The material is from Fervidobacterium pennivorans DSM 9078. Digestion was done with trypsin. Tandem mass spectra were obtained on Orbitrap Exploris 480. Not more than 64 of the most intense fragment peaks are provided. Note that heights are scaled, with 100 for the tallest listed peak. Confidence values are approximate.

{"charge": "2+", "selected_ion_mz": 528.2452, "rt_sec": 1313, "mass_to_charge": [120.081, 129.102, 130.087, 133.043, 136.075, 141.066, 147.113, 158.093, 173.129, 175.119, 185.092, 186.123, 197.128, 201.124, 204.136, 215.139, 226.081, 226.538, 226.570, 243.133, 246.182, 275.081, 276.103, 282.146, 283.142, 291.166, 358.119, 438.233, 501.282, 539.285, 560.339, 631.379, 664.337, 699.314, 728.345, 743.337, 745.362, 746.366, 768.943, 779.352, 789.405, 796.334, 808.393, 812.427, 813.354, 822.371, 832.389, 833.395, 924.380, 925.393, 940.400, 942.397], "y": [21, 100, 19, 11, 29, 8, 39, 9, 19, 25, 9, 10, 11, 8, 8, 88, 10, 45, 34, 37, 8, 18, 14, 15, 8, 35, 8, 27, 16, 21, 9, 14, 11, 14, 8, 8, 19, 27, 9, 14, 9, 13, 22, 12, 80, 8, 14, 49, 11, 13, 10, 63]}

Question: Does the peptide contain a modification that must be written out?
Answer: Affirmative: carbamidomethylation on C4.

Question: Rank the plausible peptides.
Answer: IENC(cam)TFSGK
Estimated probability: 0.99

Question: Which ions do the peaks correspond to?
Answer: [(120.081, "imm(F)"), (129.102, "y1-H2O"), (130.087, "y1-NH3"), (133.043, "imm(C(cam))"), (147.113, "y1"), (186.123, "y2-H2O"), (204.136, "y2"), (215.139, "a2"), (243.133, "b2"), (275.081, "internal-NC(cam)"), (291.166, "y3"), (438.233, "y4"), (539.285, "y5"), (699.314, "y6"), (796.334, "y7-NH3"), (813.354, "y7"), (924.380, "y8-H2O"), (942.397, "y8")]

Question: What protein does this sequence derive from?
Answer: GLUG domain-containing protein (Ferpe_1573, H9UDP4), residues 188 to 196.